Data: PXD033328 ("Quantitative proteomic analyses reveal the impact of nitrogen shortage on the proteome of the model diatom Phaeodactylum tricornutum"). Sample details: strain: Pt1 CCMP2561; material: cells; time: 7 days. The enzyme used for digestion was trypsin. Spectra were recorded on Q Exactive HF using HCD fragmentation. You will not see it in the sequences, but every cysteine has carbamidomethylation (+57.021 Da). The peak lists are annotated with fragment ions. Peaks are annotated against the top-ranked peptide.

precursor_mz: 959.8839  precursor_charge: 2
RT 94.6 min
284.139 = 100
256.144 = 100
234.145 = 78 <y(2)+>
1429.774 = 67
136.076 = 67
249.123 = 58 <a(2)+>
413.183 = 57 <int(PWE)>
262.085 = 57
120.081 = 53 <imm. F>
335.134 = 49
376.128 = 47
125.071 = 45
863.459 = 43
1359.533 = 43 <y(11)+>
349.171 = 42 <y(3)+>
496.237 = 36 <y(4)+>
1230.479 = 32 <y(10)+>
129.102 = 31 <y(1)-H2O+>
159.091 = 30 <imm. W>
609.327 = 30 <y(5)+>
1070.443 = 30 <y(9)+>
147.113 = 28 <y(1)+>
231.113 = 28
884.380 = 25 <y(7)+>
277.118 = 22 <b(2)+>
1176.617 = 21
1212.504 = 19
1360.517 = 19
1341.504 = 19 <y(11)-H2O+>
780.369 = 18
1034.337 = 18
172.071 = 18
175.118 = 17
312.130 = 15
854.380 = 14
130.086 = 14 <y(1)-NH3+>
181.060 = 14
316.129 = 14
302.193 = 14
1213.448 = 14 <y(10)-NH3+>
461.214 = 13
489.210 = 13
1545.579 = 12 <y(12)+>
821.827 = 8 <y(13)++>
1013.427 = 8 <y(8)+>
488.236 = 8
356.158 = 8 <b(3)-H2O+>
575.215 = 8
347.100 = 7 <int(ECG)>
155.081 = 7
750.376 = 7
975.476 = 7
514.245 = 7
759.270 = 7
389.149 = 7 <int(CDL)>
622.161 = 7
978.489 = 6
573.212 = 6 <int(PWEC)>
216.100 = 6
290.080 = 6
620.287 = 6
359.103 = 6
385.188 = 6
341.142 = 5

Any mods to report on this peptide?
No, none.

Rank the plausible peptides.
EFPWECGECDLFDSK [confident]

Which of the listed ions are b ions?
b2.